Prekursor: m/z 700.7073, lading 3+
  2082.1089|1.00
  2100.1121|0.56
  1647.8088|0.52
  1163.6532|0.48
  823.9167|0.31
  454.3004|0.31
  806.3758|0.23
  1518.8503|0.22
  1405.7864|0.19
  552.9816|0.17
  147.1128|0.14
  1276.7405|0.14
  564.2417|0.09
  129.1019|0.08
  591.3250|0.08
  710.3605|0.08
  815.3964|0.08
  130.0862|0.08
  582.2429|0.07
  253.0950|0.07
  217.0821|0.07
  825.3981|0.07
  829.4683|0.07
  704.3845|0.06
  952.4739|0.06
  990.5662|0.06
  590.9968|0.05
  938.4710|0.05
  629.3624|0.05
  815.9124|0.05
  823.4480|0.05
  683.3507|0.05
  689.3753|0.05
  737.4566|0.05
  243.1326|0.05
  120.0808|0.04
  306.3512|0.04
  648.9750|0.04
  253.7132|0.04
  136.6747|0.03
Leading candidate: ESIDHLEIPSSRPGQPPLK, probability 90%
Formula: C92H150N26O30
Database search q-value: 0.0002
Protein match: Isoleucine--tRNA ligase, cytoplasmic (LOC113503469, A0A7E5WKN8)
Order taken from the database: E1-S2, I3-H5, P9-Q15, P16-L18
Identified fragments:
2100.1121	parent
1163.6532	y11
823.9167	b15++
454.3004	y4
806.3758	b7-H2O
1518.8503	y14
1405.7864	y13
147.1128	y1
1276.7405	y12
564.2417	b5-H2O
129.1019	y1-H2O
815.3964	b15-NH3++
130.0862	y1-NH3
582.2429	b5
253.0950	int DH
217.0821	b2
243.1326	int LE

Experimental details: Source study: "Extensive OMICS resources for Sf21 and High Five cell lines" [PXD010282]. The study's record names Spodoptera frugiperda and Trichoplusia ni. Recorded for this sample: strain: High Five; material: cells; extract: tryptic peptides, high pH reversed-phase prefractionated; method: MaxQuant Andromeda peak list, HCD FTMS. Digestion protease: trypsin. The peak lists were processed by MaxQuant, which moves fragments of known charge to their 1+ m/z.